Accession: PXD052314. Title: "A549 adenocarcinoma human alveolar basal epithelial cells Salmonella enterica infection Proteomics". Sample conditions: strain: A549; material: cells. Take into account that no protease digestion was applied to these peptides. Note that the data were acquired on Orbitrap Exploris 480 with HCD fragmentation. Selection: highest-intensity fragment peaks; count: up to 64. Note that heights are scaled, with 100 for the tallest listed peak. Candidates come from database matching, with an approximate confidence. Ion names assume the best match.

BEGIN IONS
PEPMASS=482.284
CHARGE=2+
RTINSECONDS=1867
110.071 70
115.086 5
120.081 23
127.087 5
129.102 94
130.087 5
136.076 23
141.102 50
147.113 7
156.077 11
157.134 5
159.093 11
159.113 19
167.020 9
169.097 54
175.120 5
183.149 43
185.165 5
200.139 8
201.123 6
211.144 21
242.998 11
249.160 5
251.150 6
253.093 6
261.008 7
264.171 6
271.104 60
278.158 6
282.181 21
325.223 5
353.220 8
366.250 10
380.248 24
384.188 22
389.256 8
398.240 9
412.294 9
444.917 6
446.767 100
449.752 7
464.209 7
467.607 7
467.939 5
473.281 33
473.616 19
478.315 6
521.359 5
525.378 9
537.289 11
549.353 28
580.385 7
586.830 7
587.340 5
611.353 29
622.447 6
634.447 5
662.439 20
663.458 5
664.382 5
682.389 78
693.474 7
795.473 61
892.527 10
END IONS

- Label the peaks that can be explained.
  271.104 y2 | 384.188 y3 | 611.353 y5 | 682.389 y6 | 795.473 y7 | 398.240 y7²⁺ | 892.527 y8 | 446.767 y8²⁺ | 169.097 b2 | 282.181 b3 | 353.220 b4 | 580.385 b6 | 253.093 y2-H2O | 664.382 y6-H2O | 264.171 b3-H2O | 141.102 a2 | 325.223 a4 | 473.281 precursor-H2O²⁺ | 183.149 internal PL-CO | 200.139 internal AK | 211.144 internal PL | 251.150 internal IH | 412.294 internal LAKV | 478.315 internal KVIH | 110.071 Imm-H

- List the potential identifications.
  APLAKVIHD
Probability correct: 0.99
Also possible: none

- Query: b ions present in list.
  b2, b3, b4 and b6.

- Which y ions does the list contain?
  y2, y3, y5, y6, y7 and y8.

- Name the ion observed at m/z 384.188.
  For m/z 384.188, the assignment is y3: the last 3 residues (IHD), charge 1+.

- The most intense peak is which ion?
  m/z 446.767, ion y8²⁺, the last 8 residues (PLAKVIHD), charge 2+.